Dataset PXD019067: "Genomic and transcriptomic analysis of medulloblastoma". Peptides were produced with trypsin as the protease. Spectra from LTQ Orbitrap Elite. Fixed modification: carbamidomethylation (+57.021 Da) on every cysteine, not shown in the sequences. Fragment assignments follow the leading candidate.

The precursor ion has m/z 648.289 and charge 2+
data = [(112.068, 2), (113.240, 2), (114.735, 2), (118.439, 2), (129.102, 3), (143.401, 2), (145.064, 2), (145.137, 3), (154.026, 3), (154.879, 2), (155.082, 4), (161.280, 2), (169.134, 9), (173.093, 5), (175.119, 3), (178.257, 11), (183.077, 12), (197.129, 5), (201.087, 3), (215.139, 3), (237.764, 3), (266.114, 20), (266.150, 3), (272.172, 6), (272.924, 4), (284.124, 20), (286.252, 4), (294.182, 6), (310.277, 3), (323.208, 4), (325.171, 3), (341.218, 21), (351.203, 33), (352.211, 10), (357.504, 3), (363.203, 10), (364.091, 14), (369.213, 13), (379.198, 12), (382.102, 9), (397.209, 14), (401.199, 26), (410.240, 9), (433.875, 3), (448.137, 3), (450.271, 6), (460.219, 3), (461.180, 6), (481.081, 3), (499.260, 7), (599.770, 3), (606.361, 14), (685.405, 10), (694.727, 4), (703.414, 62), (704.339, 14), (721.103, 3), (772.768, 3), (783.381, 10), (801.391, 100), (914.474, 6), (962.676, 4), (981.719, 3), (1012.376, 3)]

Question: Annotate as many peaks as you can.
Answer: 341.218 is y3 | 704.339 is y6 | 801.391 is y7 | 401.199 is y7^2 | 914.474 is y8 | 201.087 is b2 | 382.102 is b3 | 129.102 is y1-18 | 323.208 is y3-18 | 410.240 is y4-98 | 606.361 is y6-98 | 703.414 is y7-98 | 783.381 is y7-18 | 352.211 is y7-98^2 | 499.260 is y9-98^2 | 183.077 is b2-18 | 284.124 is b3-98 | 364.091 is b3-18 | 397.209 is b4-98 | 173.093 is a2 | 169.134 is int PV-28 | 197.129 is int PV | 294.182 is int PPV | 461.180 is int PPVS(+79.97)

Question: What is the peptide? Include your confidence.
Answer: EAT(+79.97)LPPVS(+79.97)PPK
Match confidence: 0.99

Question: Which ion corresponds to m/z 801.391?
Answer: The annotation at m/z 801.391 is y7, which stands for the last 7 residues (PPVSPPK), charge 1+.

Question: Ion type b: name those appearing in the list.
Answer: b2 and b3.

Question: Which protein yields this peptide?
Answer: Eukaryotic translation initiation factor 4 gamma 1 (Eif4g1, Q6NZJ6), residues 1224 to 1234.